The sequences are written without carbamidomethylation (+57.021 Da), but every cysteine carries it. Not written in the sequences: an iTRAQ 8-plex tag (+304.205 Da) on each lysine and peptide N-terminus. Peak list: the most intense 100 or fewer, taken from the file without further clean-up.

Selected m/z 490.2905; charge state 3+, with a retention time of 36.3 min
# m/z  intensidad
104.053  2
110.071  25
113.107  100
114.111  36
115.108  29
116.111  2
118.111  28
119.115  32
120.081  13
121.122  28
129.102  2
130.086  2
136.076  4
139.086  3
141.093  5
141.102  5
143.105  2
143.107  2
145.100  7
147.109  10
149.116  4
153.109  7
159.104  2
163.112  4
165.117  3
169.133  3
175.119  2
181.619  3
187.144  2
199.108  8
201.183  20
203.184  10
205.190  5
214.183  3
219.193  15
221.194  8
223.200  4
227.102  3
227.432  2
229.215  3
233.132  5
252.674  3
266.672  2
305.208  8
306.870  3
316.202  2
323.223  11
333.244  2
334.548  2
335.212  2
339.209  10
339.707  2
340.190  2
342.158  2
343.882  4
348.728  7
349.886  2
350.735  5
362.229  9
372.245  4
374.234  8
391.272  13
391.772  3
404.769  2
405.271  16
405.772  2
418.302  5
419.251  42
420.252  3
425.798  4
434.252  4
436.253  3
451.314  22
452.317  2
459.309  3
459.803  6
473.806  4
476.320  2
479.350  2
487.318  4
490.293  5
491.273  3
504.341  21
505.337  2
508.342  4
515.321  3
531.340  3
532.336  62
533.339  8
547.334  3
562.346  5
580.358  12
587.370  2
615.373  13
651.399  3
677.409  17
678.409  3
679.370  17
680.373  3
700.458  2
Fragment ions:
y1 +K	451.31
y2 +E	580.36
y3 +P	677.41
y3(2+)	339.21
b1 +G	362.23
b2 +G	419.25
b3 +I	532.34
b4 +M[Oxidation]	679.37
y2-H2O	562.35
b4-CH4SO	615.37
a3	504.34
parent(3+)	490.29
immonium M	104.05
tag ion	305.21
reporter	113.11
reporter	114.11
reporter	115.11
reporter	116.11
reporter	118.11
reporter	119.12
reporter	121.12
y3(2+) iso1	339.71
b2 iso1	420.25
y1 iso1	452.32
b3 iso1	533.34
y3 iso1	678.41
b4 iso1	680.37
Top candidate: GGIM[Oxidation]LPEK
Confidence: very high
Other contenders: n/a
PTMs: oxidation on M4
Formula: C51[13C]14H113N15[15N]2O18S
Calculated mass: 1467.8581 Da
Precursor error: -5.7 ppm
Intensity explained: 60%
Bond coverage: 7 of 7
Protein's organism: Capra hircus
Precursor neutral mass: 1467.850 Da
Order not shown by the fragments: none

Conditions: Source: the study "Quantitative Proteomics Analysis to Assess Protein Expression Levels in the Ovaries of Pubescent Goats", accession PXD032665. Taxon: Capra hircus. Recorded for this sample: strain: Anhui white goat; material: ovary; itraq mix: prepubertal and pubertal ovaries. Enzyme used for proteolysis: trypsin. The instrument used was Q Exactive HF.